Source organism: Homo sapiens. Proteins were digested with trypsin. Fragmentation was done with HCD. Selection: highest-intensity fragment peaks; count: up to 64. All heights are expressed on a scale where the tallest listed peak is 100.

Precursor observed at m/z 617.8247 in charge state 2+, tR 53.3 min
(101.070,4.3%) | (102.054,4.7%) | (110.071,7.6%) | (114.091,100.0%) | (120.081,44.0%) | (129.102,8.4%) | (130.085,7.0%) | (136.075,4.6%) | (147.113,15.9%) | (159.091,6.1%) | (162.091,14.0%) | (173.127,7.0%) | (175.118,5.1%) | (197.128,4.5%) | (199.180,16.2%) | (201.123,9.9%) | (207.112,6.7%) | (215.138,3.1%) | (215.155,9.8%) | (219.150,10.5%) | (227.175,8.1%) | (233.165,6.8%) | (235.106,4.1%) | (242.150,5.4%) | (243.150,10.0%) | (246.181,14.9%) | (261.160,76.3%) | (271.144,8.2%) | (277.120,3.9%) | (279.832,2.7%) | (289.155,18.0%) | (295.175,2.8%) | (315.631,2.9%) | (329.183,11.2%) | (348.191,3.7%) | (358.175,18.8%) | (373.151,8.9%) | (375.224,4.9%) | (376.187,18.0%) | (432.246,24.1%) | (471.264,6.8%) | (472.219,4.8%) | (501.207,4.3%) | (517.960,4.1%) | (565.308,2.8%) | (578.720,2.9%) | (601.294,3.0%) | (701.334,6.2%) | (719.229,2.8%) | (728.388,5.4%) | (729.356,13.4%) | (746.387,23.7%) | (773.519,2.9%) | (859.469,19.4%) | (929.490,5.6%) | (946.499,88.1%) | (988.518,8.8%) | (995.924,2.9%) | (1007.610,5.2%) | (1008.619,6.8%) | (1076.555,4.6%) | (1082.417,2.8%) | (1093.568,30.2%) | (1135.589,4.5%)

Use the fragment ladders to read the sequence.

Precursor: m/z 617.8247; charge: 2+; neutral mass: 1233.635 Da.

y ions: C-terminus first, starting mass water plus a proton (19.018):
y1 147.113: +128.095 = K
y2 246.181: +99.068 = V
y3 375.224: +129.043 = E
y4 432.246: +57.022 = G
y6 746.387: +314.141 = a gap consistent with Q + W
y7 859.469: +113.082 = L/I
y8 946.499: +87.030 = S
y9 1093.568: +147.069 = F
Last y -> MH+ (whole peptide): 141.07 = V with the terminal +42.01

b-ion series, N-terminus onward, starting at 1.007 (a proton):
b(n) 289.155: +288.148 = a gap (residues unknown)
b(n) 376.187: +87.032 = S

What the steps support is [Acetyl]-VFSL<gap 314.141>GEVK; they leave the rest open. L stands for leucine or isoleucine, which have the same mass.

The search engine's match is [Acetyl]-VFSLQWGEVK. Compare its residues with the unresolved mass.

The gap of 314.141 is QW, calculated 314.138.
The whole peptide comes to 1233.639 Da, against 1233.635 measured.

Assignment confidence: confident
Peak labels:
m/z 147.113: y1 +K
m/z 246.181: y2 +V
m/z 375.224: y3 +E
m/z 432.246: y4 +G
m/z 746.387: y6 +QW
m/z 859.469: y7 +L
m/z 946.499: y8 +S
m/z 1093.568: y9 +F
m/z 289.155: b2 +[Acetyl]-VF
m/z 376.187: b3 +S
m/z 129.102: y1-H2O
m/z 130.085: y1-NH3
m/z 601.294: y5-NH3
m/z 729.356: y6-NH3
m/z 271.144: b2-H2O
m/z 358.175: b3-H2O
m/z 471.264: b4-H2O
m/z 114.091: a1
m/z 261.160: a2
m/z 348.191: a3
m/z 173.127: internal-SL-CO
m/z 201.123: internal-SL
m/z 207.112: internal-FS-CO
m/z 235.106: internal-FS
m/z 242.150: internal-LQ
m/z 329.183: internal-SLQ
m/z 373.151: internal-WGE
m/z 472.219: internal-WGEV
m/z 501.207: internal-QWGE
m/z 101.070: imm Q
m/z 102.054: imm E
m/z 120.081: imm F
m/z 159.091: imm W